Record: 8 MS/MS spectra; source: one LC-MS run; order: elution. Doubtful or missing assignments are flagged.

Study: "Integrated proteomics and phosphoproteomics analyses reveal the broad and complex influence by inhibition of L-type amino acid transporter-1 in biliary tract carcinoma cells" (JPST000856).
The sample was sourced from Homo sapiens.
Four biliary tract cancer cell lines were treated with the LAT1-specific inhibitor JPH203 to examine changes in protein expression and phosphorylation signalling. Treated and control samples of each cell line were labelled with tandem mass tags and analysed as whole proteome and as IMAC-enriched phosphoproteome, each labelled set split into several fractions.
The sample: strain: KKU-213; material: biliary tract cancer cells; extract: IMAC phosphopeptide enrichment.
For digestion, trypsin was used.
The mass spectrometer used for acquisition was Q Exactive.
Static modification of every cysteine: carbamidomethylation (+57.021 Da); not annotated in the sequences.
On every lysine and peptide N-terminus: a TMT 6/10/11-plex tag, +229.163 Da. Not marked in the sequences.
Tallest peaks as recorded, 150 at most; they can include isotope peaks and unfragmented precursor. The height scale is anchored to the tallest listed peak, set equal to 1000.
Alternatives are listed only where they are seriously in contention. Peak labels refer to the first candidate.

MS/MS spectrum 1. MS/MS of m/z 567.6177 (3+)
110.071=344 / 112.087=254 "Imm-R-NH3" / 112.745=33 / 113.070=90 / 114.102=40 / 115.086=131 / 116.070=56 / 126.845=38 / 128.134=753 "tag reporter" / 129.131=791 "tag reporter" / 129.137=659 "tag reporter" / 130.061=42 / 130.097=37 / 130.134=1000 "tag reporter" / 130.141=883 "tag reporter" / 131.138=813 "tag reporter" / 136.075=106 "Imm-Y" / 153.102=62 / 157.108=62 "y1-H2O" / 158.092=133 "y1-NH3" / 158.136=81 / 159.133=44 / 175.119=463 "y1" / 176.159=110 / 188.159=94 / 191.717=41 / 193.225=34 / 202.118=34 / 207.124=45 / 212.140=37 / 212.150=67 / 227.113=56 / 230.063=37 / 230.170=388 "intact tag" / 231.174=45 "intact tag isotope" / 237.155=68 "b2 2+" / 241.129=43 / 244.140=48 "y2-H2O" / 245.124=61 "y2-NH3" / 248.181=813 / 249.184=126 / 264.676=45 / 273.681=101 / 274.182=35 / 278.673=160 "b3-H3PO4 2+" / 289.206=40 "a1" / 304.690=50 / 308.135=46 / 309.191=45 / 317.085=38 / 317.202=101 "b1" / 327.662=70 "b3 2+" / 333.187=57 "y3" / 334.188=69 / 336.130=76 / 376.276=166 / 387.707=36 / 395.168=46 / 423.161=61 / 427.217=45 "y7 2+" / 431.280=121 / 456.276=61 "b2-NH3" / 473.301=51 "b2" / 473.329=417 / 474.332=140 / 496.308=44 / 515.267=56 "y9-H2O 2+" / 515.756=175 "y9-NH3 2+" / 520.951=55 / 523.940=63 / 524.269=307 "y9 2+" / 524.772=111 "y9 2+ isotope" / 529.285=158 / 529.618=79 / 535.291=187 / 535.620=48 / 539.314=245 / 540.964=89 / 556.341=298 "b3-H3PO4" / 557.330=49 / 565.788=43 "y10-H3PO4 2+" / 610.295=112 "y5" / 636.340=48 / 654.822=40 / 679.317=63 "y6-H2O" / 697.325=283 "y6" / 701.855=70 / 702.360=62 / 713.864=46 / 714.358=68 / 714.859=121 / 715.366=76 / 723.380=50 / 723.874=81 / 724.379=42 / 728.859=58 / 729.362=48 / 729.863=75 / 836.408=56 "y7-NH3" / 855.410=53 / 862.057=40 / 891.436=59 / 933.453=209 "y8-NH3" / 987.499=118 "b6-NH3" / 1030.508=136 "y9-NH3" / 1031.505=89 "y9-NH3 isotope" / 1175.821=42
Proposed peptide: SRT[Phospho]PPRSYNASR
Est. probability: 0.99
Precursor neutral mass: 1699.831 Da

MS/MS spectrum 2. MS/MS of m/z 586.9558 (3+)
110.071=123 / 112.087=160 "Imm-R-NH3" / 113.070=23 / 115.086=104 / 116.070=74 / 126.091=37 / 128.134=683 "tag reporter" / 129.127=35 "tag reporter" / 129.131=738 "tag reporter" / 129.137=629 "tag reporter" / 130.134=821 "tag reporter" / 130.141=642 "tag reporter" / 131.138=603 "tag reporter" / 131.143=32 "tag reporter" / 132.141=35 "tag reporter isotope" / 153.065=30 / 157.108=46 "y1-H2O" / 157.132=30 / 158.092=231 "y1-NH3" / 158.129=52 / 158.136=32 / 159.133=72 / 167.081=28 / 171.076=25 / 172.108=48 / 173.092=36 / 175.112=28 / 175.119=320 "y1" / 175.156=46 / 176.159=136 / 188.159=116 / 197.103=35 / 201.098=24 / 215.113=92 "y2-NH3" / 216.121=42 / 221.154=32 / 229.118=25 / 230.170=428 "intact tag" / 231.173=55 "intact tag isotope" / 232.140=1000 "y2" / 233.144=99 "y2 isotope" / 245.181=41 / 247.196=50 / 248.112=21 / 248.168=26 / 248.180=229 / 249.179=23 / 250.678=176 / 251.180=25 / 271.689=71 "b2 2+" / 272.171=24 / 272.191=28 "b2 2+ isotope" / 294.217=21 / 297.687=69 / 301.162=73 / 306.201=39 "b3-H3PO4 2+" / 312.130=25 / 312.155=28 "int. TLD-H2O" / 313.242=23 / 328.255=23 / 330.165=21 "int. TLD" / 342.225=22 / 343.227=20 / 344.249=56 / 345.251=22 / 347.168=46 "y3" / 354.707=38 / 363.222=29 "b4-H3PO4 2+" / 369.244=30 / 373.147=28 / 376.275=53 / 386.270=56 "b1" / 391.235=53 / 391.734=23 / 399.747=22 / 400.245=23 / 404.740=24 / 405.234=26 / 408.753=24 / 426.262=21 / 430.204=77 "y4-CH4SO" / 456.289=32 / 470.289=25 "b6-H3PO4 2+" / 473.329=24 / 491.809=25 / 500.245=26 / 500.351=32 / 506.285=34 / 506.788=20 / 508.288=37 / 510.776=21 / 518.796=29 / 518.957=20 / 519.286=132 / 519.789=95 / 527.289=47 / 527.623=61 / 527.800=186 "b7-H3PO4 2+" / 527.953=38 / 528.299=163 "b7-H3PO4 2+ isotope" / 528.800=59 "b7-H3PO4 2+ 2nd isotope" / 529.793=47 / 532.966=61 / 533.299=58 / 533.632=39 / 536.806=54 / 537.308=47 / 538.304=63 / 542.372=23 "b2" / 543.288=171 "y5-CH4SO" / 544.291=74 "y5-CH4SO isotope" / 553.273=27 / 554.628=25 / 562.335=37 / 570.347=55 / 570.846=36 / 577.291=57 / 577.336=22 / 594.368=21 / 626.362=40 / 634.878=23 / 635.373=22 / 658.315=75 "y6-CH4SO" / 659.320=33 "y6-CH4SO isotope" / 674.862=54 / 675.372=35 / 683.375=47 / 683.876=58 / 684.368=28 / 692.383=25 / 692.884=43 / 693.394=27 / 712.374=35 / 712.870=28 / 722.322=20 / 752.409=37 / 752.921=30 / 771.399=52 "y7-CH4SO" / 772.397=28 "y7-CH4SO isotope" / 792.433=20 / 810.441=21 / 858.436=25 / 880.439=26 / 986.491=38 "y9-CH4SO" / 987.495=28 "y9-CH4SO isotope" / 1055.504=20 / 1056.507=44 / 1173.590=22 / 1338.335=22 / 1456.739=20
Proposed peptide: RRS[Phospho]NTLDIM[Oxidation]DGR
Est. probability: 0.98
Precursor neutral mass: 1757.846 Da

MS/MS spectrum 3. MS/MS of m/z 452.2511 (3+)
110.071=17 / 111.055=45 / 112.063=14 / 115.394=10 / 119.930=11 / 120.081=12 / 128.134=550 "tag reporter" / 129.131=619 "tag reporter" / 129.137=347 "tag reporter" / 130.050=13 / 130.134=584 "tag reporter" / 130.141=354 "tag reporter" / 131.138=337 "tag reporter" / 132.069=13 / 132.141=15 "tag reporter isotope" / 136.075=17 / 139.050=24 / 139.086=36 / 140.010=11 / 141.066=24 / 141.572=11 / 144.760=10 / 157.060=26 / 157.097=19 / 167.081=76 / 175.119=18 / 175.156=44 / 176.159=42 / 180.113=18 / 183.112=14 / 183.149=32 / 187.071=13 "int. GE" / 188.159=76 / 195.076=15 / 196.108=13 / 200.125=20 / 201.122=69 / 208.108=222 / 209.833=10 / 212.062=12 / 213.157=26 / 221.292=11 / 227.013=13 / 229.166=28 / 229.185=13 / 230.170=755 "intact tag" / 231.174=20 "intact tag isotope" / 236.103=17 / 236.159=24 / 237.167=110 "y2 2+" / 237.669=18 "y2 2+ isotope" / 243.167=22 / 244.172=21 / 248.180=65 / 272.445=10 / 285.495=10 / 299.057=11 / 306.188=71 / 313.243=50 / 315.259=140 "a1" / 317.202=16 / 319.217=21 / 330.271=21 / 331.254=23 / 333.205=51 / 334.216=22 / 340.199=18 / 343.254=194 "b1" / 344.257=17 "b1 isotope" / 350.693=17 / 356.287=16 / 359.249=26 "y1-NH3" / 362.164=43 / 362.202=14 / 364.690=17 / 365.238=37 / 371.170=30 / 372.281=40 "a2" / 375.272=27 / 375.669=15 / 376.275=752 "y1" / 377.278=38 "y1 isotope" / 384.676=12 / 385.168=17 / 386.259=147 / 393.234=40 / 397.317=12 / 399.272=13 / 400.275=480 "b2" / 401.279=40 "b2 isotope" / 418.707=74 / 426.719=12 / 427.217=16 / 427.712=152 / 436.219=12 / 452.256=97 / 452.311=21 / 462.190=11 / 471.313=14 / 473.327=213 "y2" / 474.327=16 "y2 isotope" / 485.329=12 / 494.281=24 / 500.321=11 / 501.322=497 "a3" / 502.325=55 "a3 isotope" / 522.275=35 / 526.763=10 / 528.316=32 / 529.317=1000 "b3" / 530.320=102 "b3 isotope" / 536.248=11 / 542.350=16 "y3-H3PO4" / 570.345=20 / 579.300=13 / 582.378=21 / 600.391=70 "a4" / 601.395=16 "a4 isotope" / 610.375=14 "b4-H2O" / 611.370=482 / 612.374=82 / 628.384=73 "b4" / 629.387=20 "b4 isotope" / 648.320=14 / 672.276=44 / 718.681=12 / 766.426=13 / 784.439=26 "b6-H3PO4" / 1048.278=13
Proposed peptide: IGEVSS[Phospho]PK
Est. probability: 0.60
Not ruled out: IGEVS[Phospho]SPK (confidence 0.40)
Positional isomers that this scan does not fully resolve.
Precursor neutral mass: 1353.731 Da

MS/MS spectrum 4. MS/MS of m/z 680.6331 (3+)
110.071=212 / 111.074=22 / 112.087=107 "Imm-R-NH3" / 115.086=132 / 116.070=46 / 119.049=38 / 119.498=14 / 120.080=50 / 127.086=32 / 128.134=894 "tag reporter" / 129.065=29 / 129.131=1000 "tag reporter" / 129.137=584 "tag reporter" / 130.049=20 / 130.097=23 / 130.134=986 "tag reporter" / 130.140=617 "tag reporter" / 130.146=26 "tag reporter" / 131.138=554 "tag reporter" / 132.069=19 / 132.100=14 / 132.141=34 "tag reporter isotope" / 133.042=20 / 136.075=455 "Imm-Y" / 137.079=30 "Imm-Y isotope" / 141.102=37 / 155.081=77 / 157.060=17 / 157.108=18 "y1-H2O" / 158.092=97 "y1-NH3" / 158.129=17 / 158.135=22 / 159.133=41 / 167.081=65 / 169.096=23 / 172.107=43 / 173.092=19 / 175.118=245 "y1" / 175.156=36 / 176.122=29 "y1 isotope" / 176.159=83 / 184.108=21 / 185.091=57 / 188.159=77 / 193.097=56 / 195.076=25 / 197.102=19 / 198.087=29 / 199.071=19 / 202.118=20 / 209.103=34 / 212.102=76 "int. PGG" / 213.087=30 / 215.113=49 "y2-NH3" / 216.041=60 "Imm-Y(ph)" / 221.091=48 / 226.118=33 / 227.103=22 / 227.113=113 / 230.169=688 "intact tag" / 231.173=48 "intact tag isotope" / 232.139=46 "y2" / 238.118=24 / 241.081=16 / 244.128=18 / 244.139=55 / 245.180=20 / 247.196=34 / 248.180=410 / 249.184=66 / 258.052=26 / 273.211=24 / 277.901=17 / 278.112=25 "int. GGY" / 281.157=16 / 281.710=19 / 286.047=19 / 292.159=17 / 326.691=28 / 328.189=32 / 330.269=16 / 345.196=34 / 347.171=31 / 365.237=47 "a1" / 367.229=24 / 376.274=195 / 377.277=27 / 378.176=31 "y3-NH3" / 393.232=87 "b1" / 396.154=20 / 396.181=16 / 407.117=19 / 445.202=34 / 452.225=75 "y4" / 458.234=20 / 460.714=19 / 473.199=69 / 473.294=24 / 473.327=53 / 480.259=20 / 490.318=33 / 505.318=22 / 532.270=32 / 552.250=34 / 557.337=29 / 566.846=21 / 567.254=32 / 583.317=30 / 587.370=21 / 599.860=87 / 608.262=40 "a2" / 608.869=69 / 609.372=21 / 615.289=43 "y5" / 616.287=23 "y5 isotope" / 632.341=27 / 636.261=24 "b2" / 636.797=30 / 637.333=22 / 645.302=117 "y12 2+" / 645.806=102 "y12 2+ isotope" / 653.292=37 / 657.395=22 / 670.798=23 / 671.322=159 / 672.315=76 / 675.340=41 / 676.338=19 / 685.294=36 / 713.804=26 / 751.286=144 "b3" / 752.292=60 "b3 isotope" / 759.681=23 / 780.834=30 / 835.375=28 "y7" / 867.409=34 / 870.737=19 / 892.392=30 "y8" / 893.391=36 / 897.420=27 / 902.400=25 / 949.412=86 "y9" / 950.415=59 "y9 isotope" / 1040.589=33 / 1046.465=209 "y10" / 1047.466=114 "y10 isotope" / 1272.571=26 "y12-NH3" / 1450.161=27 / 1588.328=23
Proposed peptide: YY[Phospho]DSRPGGYGYGYGR
Est. probability: 0.95
Precursor neutral mass: 2038.877 Da

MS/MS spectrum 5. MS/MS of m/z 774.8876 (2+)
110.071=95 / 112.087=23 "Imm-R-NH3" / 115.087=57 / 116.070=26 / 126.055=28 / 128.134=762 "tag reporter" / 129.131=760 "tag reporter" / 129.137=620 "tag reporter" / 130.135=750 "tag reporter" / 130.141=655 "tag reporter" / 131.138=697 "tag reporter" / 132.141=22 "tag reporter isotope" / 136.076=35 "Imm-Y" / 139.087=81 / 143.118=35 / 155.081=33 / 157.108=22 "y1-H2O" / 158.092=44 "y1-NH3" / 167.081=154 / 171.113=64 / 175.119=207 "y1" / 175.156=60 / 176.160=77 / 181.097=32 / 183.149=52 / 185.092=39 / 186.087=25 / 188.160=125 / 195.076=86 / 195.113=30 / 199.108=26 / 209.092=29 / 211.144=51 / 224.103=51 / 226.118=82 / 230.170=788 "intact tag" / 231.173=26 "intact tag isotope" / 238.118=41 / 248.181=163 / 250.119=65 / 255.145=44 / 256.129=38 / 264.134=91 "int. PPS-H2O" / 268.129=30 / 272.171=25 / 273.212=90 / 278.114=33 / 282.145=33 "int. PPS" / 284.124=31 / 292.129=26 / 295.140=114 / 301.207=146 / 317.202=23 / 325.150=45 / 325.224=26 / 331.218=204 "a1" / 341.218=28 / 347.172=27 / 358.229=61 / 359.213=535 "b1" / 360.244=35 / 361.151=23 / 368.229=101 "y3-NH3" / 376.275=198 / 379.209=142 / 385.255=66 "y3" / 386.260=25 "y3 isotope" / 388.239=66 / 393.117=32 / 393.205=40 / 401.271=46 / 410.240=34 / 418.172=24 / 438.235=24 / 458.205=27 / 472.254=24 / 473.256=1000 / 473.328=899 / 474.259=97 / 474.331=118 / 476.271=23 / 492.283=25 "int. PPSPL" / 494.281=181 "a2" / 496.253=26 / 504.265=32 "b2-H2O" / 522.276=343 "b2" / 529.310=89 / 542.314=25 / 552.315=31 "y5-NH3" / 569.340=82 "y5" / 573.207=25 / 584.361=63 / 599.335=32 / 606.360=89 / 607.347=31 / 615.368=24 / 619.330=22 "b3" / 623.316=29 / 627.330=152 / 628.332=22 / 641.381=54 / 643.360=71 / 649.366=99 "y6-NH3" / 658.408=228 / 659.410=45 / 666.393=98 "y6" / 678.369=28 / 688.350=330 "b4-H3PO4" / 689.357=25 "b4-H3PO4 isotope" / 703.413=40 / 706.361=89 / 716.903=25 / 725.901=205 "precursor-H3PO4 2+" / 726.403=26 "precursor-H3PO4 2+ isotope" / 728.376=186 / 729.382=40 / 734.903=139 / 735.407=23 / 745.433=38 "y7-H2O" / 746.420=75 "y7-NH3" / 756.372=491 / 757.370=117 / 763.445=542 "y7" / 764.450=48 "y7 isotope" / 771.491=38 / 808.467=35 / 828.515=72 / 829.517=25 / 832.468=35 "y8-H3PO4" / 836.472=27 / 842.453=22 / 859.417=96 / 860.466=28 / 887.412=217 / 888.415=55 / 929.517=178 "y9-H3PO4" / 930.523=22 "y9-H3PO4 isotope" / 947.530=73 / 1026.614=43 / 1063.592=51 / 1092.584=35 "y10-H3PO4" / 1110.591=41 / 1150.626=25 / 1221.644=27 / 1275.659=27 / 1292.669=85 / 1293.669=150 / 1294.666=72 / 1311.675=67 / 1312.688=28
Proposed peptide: EYPS[Phospho]PPPSPLR
Est. probability: 0.99
Precursor neutral mass: 1547.761 Da

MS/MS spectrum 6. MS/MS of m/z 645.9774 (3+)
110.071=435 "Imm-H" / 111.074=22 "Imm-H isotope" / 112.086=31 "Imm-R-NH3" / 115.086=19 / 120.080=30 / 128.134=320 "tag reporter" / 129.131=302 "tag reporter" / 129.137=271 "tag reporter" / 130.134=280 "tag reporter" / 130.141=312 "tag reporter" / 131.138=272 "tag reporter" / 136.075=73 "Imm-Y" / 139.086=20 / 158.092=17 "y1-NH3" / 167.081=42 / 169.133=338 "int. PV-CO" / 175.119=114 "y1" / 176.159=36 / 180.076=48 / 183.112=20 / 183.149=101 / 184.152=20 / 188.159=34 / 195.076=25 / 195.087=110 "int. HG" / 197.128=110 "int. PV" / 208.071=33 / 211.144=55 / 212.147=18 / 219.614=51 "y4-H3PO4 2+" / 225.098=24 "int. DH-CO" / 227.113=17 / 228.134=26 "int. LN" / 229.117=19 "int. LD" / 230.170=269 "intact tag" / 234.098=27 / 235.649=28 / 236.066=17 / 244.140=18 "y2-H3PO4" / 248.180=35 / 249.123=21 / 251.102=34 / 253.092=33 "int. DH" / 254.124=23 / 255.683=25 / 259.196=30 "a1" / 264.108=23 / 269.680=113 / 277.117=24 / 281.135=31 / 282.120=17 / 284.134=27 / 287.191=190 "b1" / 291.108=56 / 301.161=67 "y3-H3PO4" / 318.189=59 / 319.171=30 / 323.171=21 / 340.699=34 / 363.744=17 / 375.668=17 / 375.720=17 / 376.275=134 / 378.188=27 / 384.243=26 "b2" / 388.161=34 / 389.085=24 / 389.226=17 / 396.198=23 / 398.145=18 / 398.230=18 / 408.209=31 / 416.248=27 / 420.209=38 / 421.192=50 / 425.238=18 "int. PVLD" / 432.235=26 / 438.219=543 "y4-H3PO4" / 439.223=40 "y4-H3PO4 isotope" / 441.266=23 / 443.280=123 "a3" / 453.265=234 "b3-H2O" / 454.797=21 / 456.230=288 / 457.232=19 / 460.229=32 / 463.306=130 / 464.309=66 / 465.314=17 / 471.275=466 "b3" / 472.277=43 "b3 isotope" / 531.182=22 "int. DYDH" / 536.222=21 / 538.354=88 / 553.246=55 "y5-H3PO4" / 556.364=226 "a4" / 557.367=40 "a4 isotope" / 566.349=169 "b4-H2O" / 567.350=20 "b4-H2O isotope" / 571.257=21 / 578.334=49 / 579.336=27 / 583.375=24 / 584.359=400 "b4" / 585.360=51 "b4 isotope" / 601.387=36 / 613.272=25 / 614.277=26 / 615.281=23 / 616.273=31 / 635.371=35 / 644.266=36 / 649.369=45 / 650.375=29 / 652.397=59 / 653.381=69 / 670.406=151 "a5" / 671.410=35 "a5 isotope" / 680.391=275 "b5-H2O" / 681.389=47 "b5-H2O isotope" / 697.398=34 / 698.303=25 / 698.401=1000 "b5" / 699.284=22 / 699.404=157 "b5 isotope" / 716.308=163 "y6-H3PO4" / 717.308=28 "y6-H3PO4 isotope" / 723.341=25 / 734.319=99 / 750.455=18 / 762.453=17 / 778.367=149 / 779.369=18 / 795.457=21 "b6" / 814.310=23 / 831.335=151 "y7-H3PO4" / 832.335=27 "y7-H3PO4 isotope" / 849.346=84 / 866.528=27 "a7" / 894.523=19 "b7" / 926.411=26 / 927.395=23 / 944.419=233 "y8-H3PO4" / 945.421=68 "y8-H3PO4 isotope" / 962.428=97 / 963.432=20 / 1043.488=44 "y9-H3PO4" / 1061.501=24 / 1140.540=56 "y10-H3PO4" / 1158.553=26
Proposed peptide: GPSLNPVLDYDHGS[Phospho]R
Est. probability: 0.80
Not ruled out: GPS[Phospho]LNPVLDYDHGSR (confidence 0.15)
Positional isomers that this scan does not fully resolve.
Precursor neutral mass: 1934.910 Da

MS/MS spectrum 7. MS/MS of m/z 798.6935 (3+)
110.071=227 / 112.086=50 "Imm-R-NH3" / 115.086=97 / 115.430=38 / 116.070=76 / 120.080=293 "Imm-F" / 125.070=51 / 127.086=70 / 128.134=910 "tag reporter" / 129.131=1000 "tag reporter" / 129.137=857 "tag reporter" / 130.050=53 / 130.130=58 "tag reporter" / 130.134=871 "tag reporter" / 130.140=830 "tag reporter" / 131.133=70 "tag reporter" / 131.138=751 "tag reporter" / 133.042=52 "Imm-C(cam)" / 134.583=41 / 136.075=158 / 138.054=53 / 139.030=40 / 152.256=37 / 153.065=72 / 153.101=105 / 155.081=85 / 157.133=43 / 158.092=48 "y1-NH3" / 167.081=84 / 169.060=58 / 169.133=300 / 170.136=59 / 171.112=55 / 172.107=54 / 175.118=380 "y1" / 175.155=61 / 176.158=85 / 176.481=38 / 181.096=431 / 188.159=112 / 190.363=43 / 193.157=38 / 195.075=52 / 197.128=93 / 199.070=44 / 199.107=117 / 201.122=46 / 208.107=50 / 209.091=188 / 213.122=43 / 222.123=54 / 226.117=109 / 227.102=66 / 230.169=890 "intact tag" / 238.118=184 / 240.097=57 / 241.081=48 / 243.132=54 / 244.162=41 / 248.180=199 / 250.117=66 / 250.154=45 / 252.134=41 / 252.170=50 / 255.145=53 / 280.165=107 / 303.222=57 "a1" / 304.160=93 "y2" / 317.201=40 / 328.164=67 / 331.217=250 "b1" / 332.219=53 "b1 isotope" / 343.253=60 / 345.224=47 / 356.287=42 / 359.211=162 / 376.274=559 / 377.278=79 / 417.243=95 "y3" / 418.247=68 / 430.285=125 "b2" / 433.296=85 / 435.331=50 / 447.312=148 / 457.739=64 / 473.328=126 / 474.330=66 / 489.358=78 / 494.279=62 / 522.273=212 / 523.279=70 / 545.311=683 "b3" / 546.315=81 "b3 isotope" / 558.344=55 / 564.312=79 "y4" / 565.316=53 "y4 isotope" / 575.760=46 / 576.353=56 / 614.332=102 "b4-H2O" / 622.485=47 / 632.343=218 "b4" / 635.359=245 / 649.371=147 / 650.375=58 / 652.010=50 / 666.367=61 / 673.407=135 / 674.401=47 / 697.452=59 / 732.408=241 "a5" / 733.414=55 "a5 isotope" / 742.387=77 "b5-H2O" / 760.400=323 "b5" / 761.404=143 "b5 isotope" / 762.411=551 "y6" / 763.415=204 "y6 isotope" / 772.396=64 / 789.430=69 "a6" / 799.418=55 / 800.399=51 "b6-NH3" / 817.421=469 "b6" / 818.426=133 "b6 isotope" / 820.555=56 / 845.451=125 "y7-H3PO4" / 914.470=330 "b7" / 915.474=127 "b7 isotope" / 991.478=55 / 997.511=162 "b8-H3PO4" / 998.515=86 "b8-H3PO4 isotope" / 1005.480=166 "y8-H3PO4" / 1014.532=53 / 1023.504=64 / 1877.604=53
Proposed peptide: TVDSQGPT[Phospho]PVCT[Phospho]PTFLER
Est. probability: 0.99
Precursor neutral mass: 2393.059 Da

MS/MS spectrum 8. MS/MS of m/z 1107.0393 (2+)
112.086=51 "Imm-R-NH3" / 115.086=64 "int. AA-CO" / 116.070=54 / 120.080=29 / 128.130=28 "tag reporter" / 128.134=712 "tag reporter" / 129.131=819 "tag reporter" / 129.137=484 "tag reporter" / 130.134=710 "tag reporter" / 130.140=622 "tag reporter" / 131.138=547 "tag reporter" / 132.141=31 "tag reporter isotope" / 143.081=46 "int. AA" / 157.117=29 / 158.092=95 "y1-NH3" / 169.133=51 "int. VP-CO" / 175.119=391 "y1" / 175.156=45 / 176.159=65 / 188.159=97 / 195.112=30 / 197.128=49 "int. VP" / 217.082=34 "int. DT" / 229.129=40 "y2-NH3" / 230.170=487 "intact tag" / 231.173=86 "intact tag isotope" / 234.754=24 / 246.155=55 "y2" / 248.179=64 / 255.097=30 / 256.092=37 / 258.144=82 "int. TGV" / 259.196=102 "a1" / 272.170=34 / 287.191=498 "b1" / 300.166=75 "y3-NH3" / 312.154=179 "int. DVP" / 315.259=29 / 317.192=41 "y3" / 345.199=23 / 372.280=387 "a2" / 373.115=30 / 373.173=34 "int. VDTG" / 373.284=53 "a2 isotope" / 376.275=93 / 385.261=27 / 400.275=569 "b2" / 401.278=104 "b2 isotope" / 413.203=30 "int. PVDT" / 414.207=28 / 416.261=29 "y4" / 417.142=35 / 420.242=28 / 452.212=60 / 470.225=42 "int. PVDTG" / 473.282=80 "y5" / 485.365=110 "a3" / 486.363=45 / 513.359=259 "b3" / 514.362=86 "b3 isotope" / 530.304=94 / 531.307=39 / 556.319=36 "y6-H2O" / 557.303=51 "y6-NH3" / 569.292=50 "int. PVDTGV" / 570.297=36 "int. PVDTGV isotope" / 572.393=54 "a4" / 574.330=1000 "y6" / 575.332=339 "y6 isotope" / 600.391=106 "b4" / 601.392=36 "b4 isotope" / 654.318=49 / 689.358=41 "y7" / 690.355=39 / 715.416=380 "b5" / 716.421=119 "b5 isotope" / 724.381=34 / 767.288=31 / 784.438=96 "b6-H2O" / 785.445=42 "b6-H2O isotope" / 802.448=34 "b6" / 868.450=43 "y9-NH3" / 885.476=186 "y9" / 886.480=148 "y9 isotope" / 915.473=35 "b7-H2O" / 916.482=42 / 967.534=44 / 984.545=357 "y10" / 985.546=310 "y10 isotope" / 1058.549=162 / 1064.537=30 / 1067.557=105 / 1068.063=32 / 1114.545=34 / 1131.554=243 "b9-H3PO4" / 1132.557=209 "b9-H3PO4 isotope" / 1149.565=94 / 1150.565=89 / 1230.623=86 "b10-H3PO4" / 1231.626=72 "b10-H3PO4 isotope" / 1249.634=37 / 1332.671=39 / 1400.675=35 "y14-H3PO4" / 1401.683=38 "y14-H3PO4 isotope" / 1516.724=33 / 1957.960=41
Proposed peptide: GLLSDSMT[Phospho]DVPVDTGVAAR
Est. probability: 0.90
Not ruled out: GLLSDS[Phospho]MTDVPVDTGVAAR (confidence 0.05)
Positional isomers that this scan does not fully resolve.
Precursor neutral mass: 2212.064 Da